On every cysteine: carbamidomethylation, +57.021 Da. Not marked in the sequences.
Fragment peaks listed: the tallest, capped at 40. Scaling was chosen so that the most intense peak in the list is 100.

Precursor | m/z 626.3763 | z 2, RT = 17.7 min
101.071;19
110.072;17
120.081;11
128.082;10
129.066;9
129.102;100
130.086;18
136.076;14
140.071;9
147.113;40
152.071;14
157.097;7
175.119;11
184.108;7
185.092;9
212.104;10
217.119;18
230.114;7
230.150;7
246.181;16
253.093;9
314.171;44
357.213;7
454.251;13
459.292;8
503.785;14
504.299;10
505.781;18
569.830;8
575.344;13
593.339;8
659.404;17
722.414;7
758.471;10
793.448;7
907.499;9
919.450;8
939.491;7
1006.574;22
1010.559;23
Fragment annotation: y1 = 147.113, y2 = 246.181, y4 = 459.292, y6 = 659.404, y7 = 758.471, y9 = 1010.559, y9++ = 505.781, y10++ = 569.830, b3 = 357.213, b5 = 593.339, b7 = 793.448, b8 = 907.499, b8++ = 454.251, b9 = 1006.574, b9++ = 503.785, y1-H2O = 129.102, y1-NH3 = 130.086, internal DH = 253.093, imm. H = 110.072
Assignment: LKDHVTVNVVK 99%
Modified residues: none
Chemical formula: C56H98N16O16
Error: +2.7 ppm
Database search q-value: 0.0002
From protein: Poly(Hydroxyalcanoate) granule associated protein (Phasin) (ANACAC_01773, B0MDY0)
Measured neutral mass: 1250.738 Da
Order taken from the database: T6-V7

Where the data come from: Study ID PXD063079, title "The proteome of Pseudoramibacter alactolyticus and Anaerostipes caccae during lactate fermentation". Organisms in this study: Anaerostipes caccae and Pseudoramibacter alactolyticus. Mid-exponential cell pellets lysed by bead beating in deoxycholate/B-PER, TCA precipitation, reduction/alkylation, trypsin digestion, C18 tip cleanup; label-free nanoLC-MS/MS on Q Exactive, C18, positive mode, Top10 DDA. Sample details: material: cells; time: mid-exponential phase. Proteins were proteolysed with trypsin. Fragmentation was carried out by HCD, with Q Exactive as the instrument.